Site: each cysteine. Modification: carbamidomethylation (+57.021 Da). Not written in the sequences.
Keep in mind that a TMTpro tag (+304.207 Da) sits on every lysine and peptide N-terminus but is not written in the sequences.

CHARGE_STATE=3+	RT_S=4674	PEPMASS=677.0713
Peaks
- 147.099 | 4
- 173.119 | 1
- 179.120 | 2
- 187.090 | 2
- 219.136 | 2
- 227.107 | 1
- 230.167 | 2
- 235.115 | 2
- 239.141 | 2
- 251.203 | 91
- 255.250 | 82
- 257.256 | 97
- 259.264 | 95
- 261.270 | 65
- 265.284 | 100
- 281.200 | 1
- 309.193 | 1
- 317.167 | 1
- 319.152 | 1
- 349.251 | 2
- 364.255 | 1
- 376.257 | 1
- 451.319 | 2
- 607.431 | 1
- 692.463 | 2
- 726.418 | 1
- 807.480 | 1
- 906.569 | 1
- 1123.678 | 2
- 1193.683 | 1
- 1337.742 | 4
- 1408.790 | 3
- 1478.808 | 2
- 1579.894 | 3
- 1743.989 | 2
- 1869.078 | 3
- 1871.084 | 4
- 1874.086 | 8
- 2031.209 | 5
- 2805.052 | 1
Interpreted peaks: y1 +K 451.32, y4 +AAV 692.46, y5 +D 807.48, y6 +V 906.57, b1 +A 376.26, b5 1123.68, b7 +VD 1337.74, b8 +A 1408.79
Putative IDs: {"AAKEDVDAAVK": "90%"}
PTMs: only the fixed ones
Theoretical neutral mass: 2028.2037 Da
Intensity explained: 3%
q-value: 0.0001
Observed mass: 2028.192 Da

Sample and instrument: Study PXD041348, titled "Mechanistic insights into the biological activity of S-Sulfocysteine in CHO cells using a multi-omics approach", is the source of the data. The sample was sourced from Cricetulus griseus. Cleavage enzyme: trypsin. The mass spectrometer was timsTOF Pro.